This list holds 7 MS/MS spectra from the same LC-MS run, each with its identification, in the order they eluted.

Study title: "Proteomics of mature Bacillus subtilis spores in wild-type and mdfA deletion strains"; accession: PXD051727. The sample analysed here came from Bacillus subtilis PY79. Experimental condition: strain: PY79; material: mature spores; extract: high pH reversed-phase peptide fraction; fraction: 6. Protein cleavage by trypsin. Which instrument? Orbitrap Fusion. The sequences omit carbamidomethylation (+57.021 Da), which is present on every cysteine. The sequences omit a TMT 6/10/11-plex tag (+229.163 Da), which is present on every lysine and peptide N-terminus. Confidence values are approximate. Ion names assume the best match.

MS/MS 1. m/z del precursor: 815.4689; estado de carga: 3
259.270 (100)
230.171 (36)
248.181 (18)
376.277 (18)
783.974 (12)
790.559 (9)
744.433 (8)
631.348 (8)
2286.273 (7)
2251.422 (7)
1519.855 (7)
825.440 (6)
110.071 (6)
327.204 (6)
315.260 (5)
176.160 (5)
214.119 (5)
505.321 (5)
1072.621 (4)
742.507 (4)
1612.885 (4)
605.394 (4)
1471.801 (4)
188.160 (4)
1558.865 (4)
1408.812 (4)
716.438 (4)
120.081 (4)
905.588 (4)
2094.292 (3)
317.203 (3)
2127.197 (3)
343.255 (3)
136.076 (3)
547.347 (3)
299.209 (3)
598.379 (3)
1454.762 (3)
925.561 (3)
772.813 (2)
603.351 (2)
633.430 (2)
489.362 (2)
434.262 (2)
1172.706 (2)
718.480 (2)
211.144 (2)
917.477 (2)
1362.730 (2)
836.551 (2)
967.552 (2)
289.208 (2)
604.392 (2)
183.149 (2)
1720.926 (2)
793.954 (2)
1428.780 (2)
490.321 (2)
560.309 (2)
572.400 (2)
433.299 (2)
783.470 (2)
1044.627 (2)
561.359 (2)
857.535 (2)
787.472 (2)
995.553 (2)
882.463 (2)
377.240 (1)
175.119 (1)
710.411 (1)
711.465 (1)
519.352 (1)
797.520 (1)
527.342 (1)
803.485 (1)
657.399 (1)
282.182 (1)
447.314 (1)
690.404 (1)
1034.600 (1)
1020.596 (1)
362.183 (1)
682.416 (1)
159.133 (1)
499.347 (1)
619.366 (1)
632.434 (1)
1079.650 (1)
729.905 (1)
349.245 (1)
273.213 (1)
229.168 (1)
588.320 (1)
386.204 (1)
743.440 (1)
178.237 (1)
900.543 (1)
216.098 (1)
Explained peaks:
* 136.076 = immonium Y
* 230.171 = intact tag
* 289.208 = a1
* 317.203 = b1
* 376.277 = y1
* 499.347 = a3
* 527.342 = b3
* 561.359 = y3
* 598.379 = b4
* 690.404 = y4
* 711.465 = b5
* 803.485 = y5
* 925.561 = b7
* 1519.855 = y11
Top candidate: SPIALVN[+0.9840]SVNPYRIEGQK - 90%

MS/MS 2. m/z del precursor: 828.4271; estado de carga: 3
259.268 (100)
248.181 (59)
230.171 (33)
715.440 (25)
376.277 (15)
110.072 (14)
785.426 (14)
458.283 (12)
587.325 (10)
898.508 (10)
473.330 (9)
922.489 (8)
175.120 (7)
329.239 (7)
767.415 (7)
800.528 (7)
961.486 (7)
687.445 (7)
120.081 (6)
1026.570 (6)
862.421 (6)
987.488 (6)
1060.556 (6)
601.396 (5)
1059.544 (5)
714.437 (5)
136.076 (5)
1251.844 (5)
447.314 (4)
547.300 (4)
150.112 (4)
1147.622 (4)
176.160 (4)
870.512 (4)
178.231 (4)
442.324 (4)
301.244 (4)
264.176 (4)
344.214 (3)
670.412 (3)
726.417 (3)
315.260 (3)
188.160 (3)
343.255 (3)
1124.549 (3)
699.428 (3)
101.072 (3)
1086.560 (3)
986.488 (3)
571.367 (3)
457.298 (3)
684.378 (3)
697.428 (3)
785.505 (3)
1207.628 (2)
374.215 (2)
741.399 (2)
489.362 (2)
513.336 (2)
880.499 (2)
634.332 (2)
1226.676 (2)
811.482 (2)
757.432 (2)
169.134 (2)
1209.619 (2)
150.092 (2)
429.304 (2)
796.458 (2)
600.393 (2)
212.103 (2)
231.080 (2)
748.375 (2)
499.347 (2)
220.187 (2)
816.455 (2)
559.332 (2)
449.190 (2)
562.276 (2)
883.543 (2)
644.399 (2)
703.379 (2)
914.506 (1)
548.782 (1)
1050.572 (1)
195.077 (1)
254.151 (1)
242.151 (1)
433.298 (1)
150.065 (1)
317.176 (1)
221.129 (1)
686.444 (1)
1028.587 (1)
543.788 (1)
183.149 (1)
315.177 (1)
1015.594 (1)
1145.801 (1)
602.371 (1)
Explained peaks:
* 101.072 = immonium Q
* 120.081 = immonium F
* 175.120 = y1
* 230.171 = intact tag
* 315.260 = a1
* 343.255 = b1
* 458.283 = b2
* 547.300 = y5
* 559.332 = a3
* 587.325 = b3
* 634.332 = y6
* 684.378 = b4
* 748.375 = y7
* 757.432 = a5
* 767.415 = b5-H2O
* 785.426 = b5
* 862.421 = y8
* 870.512 = a6
* 880.499 = b6-H2O
* 898.508 = b6
* 961.486 = y9
* 1026.570 = b7
* 1060.556 = y10
* 1207.628 = y11
Top candidate: IDEPTLQM[+15.9949]TFVVNNSPFAGR isolated at M+2 - 99%

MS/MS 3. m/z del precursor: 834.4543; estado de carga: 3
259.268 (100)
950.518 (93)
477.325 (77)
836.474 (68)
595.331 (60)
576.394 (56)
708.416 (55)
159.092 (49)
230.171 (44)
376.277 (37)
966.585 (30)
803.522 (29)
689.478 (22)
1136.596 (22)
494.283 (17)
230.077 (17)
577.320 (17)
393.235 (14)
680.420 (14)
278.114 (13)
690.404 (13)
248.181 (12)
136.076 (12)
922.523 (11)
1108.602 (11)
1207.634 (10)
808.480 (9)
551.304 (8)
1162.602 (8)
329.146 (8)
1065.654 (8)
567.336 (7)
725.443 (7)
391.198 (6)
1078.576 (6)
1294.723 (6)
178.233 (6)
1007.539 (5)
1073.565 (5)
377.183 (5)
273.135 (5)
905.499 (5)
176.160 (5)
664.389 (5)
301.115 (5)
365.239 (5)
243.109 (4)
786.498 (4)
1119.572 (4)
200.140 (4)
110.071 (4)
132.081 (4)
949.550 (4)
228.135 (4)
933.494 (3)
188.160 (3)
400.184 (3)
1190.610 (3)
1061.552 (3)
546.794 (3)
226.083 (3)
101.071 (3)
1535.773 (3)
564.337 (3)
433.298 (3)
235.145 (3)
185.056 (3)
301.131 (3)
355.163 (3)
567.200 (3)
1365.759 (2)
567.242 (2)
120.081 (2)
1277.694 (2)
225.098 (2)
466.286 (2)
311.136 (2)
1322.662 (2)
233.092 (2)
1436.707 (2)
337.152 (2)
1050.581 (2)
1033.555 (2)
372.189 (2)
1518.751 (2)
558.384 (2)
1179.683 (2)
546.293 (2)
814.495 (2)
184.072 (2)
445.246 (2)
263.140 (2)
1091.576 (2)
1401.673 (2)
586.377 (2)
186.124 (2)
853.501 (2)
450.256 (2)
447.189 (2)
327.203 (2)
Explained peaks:
* 101.071 = immonium Q
* 136.076 = immonium Y
* 159.092 = immonium W
* 200.140 = int. NL-CO
* 228.135 = int. NL
* 230.077 = int. N[+0.9840]N
* 230.171 = intact tag
* 235.145 = int. VY-CO
* 243.109 = int. QN
* 263.140 = int. VY
* 273.135 = int. NW-CO
* 278.114 = int. YN
* 301.115 = int. AN[+0.9840]N
* 301.131 = int. NW
* 327.203 = int. NLV
* 329.146 = int. N[+0.9840]NV
* 365.239 = a1
* 376.277 = y1
* 377.183 = int. NVY
* 391.198 = int. YNL
* 393.235 = b1
* 400.184 = int. AN[+0.9840]NV
* 466.286 = a2
* 477.325 = y2
* 494.283 = b2
* 558.384 = y3-H2O
* 567.336 = a3
* 576.394 = y3
* 577.320 = b3-H2O
* 595.331 = b3
* 680.420 = a4
* 689.478 = y4
* 690.404 = b4-H2O
* 708.416 = b4
* 786.498 = y5-NH3
* 803.522 = y5
* 808.480 = a5
* 836.474 = b5
* 922.523 = a6
* 933.494 = b6-NH3
* 949.550 = y6-NH3
* 950.518 = b6
* 966.585 = y6
* 1065.654 = y7
* 1108.602 = a7
* 1119.572 = b7-NH3
* 1136.596 = b7
* 1190.610 = b8-NH3
* 1207.634 = b8
* 1277.694 = y9-NH3
* 1294.723 = y9
* 1322.662 = b9
* 1365.759 = y10
* 1436.707 = b10
* 1518.751 = b11-NH3
* 1535.773 = b11
Top candidate: YTTIQNWAN[+0.9840]NVYNLVTK - 95% / YTTIQNWANN[+0.9840]VYNLVTK - 5%
Localization is not certain.

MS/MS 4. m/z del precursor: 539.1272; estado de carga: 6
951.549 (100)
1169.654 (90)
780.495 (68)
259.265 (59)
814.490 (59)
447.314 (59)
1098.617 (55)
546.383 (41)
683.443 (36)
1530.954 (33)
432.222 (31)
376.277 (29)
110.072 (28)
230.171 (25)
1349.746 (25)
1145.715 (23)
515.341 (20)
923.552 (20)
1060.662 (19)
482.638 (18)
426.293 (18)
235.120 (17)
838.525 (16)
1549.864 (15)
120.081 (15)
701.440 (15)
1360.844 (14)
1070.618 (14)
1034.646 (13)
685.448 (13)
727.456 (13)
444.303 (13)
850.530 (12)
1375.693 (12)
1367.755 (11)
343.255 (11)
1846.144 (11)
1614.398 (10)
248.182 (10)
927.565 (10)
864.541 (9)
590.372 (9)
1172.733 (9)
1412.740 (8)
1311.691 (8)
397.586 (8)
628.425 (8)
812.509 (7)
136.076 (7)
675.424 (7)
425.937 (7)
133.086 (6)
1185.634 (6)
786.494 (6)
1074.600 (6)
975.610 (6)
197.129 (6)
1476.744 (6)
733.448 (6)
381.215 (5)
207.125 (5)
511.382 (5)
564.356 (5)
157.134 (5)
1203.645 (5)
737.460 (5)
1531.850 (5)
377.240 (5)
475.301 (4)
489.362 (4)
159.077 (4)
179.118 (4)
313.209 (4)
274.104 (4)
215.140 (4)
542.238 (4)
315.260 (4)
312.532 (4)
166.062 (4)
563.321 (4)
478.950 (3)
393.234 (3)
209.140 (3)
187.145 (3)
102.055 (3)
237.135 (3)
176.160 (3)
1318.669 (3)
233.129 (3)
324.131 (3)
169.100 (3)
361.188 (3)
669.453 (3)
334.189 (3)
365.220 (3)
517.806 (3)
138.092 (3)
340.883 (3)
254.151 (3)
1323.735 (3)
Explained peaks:
* 102.055 = immonium E
* 110.072 = immonium H
* 120.081 = immonium F
* 159.077 = int. SA
* 169.100 = int. AP
* 187.145 = int. TL-CO
* 197.129 = int. TL-H2O
* 207.125 = int. PH-CO
* 209.140 = int. HV-CO
* 215.140 = int. TL
* 230.171 = intact tag
* 235.120 = int. PH
* 237.135 = int. HV
* 274.104 = int. TGD
* 315.260 = a1
* 324.131 = int. GEH
* 334.189 = int. PHV
* 343.255 = b1
* 376.277 = y1
* 426.293 = b2-H2O
* 444.303 = b2
* 447.314 = y2
* 515.341 = b3
* 546.383 = y3
* 628.425 = b4
* 683.443 = y4
* 685.448 = b5
* 780.495 = y5
* 786.494 = a6
* 814.490 = b6
* 923.552 = a7
* 927.565 = y6
* 951.549 = b7
* 1070.618 = a8
* 1074.600 = y7
* 1098.617 = b8
* 1169.654 = b9
* 1185.634 = y8-H2O
* 1203.645 = y8
* 1311.691 = y10-CH4SO
* 1318.669 = y9
* 1349.746 = b11-H2O
* 1367.755 = b11
* 1375.693 = y10
* 1412.740 = y11-CH4SO
* 1476.744 = y11
* 1549.864 = b13-H2O
Top candidate: LTALGEHFAPTLSALTGDEM[+15.9949]FPHVAK isolated at M+2 - 99%

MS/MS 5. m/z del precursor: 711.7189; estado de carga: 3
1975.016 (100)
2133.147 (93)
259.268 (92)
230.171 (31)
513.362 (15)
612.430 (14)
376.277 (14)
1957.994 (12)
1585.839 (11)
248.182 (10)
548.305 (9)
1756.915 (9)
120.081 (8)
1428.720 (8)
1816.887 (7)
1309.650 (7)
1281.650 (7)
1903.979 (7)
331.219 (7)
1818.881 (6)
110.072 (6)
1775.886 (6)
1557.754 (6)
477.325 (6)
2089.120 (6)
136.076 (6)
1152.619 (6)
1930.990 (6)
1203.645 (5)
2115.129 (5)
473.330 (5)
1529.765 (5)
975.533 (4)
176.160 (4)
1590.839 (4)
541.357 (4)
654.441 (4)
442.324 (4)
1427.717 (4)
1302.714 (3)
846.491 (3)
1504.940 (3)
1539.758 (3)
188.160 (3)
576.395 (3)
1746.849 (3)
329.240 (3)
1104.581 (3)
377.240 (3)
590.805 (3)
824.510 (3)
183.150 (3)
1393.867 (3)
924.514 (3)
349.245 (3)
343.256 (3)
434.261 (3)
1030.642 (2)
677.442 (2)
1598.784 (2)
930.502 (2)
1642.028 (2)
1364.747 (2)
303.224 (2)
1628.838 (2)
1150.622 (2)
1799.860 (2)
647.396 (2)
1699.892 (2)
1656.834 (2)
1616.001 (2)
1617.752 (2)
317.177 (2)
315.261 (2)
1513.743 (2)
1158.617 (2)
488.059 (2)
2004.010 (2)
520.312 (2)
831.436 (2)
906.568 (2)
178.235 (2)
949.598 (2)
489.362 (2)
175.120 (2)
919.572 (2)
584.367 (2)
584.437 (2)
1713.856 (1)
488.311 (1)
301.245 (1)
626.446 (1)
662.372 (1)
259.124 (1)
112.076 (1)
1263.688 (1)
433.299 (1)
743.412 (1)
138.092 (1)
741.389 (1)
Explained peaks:
* 120.081 = immonium F
* 230.171 = intact tag
* 349.245 = a1
* 376.277 = y1
* 377.240 = b1
* 434.261 = b2
* 477.325 = y2
* 520.312 = a3
* 548.305 = b3
* 576.395 = y3
* 677.442 = y4
* 824.510 = y5
* 831.436 = b5
* 930.502 = b6
* 975.533 = y6
* 1104.581 = y7
* 1158.617 = b8
* 1203.645 = y8
* 1281.650 = a9
* 1302.714 = y9
* 1309.650 = b9
* 1529.765 = a11
* 1539.758 = b11-H2O
* 1557.754 = b11
* 1585.839 = y11
* 1628.838 = a12
* 1656.834 = b12
* 1699.892 = y12
* 1756.915 = y13
* 2133.147 = precursor
Top candidate: FGNPWVVEEFTVTK and a sodium ion in place of a proton (+21.982 Da), position not fixed by the fragments - 90%

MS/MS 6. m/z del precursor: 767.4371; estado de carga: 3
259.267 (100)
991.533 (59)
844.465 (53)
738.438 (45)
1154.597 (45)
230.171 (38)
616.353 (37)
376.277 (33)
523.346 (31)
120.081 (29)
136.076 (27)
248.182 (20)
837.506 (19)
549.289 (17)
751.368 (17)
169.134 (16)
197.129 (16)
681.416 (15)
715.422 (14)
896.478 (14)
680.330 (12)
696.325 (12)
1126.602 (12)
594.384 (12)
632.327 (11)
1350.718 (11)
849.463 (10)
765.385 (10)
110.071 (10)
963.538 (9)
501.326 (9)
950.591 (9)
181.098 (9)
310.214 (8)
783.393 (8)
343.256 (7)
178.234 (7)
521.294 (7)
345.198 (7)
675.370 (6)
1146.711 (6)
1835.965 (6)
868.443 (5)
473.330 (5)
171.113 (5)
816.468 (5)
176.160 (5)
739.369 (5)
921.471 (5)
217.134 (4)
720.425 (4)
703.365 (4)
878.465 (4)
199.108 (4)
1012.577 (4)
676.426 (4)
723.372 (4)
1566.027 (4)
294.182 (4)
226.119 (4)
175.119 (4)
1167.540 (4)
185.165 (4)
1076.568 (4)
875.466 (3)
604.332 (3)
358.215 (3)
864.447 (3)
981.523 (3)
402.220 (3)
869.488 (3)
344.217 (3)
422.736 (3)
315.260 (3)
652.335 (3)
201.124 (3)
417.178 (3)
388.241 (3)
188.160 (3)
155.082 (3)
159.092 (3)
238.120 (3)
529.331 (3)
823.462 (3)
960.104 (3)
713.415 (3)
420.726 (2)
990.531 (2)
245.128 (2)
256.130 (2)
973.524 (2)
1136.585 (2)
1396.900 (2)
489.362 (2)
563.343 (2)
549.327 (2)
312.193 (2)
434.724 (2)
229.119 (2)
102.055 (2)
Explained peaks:
* 102.055 = immonium E
* 120.081 = immonium F
* 136.076 = immonium Y
* 169.134 = int. PV-CO
* 197.129 = int. PV
* 201.124 = int. LN[+0.9840]-CO
* 229.119 = int. LN[+0.9840]
* 230.171 = intact tag
* 310.214 = int. PVL
* 376.277 = y1
* 388.241 = b2
* 473.330 = a3
* 501.326 = b3
* 523.346 = y2
* 594.384 = y3
* 616.353 = b4
* 681.416 = y4
* 715.422 = b5
* 720.425 = y5-H2O
* 738.438 = y5
* 816.468 = a6
* 837.506 = y6
* 844.465 = b6
* 950.591 = y7
* 963.538 = a7
* 973.524 = b7-H2O
* 991.533 = b7
* 1126.602 = a8
* 1136.585 = b8-H2O
* 1146.711 = y9
* 1154.597 = b8
* 1350.718 = b10
Top candidate: GTLN[+0.9840]VEFYPVLVGSAFK - 99%

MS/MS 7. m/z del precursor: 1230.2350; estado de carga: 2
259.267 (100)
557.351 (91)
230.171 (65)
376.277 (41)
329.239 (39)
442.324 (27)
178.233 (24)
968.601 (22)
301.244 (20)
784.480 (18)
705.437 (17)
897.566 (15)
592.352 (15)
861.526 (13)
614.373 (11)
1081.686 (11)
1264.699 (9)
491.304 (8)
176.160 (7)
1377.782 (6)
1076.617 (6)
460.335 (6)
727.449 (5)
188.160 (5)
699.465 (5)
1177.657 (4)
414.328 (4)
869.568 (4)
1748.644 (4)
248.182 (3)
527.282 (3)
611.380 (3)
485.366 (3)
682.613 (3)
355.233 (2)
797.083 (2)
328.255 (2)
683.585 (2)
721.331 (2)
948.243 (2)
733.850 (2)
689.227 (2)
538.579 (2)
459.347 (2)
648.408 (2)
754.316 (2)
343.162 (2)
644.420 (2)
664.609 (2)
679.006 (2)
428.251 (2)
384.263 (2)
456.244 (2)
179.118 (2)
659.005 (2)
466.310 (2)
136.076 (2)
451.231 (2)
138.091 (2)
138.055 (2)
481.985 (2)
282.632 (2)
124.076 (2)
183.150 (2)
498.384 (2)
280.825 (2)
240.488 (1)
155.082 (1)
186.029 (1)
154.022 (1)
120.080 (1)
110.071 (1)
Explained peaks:
* 230.171 = intact tag
* 301.244 = a1
* 329.239 = b1
* 343.162 = int. N[+0.9840]GLG
* 355.233 = int. LGIA
* 376.277 = y1
* 414.328 = a2
* 442.324 = b2
* 491.304 = y2
* 557.351 = b3
* 592.352 = y3
* 614.373 = b4
* 705.437 = y4
* 784.480 = b6
* 861.526 = y6
* 869.568 = a7
* 897.566 = b7
* 968.601 = b8
* 1076.617 = y8
* 1081.686 = b9
* 1177.657 = y9
* 1264.699 = y10
* 1377.782 = y11
Top candidate: VLN[+0.9840]GLGIAIISTSQGVLTDK isolated at M+1 - 90%